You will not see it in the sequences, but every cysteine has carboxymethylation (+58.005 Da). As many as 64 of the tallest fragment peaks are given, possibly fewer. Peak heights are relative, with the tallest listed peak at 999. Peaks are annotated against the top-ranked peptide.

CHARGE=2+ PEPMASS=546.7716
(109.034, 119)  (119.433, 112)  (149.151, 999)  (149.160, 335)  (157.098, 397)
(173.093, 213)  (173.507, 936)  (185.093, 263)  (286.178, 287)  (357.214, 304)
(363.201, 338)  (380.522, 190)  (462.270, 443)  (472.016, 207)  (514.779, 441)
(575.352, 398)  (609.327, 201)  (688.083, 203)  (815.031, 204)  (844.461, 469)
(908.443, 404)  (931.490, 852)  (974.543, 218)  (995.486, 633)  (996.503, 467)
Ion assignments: 363.20 [y3] | 462.27 [y4] | 575.35 [y5] | 995.49 [y9] | 185.09 [b2] | 844.46 [y8-CH4SO] | 931.49 [y9-CH4SO] | 157.10 [a2]
Possible identities:
  PSGEM(ox)IVSTR, probability 0.99
Chemical formula: C44H77N13O17S; Calculated mass: 1091.5281 Da; Precursor error: +0.5 ppm; Backbone bonds with an ion: 5 of 9; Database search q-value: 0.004; Species: Mytilus edulis; Termini: one end was not made by the enzyme

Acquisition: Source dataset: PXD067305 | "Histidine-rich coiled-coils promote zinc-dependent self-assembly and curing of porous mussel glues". The sample was sourced from Mytilus edulis. Digestion enzyme: trypsin. Which instrument? Orbitrap Fusion.